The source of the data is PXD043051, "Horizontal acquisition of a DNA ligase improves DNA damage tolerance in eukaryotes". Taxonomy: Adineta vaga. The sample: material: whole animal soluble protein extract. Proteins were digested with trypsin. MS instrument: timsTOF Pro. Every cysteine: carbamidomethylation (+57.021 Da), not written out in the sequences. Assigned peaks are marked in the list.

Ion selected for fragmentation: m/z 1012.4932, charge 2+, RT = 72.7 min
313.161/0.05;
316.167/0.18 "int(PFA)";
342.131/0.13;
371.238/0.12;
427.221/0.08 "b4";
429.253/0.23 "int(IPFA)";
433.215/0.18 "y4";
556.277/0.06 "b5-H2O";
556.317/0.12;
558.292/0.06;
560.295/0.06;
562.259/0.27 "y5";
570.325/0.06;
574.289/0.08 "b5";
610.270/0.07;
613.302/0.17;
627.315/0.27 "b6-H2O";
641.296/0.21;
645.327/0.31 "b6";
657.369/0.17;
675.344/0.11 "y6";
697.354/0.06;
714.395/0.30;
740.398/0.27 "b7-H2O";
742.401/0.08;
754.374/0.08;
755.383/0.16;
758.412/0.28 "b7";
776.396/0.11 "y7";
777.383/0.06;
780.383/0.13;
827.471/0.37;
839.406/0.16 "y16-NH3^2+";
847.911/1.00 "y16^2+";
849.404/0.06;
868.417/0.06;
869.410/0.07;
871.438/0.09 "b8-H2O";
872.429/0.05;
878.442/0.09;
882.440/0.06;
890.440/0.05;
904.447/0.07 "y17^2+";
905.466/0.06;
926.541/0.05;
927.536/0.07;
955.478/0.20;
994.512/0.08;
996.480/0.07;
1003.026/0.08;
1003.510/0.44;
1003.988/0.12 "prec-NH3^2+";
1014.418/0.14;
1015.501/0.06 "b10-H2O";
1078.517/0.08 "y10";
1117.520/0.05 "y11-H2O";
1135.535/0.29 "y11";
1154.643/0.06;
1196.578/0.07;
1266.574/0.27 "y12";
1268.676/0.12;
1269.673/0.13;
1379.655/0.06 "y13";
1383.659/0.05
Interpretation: ESIPFAIMGSNTTLESNGR - 0.99
PTMs: none
Explained intensity: 51%
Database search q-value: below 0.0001
Probable second peptide in the scan: LPDEWLNNNVLGTGQPVR, 2+, precursor 1011.52. Ions: y3 371.24, y5 556.32, b5 641.30, y6 657.37, y7 714.40, b6 754.37, y8 827.47, b7 868.42, y9 926.54, y12 1268.68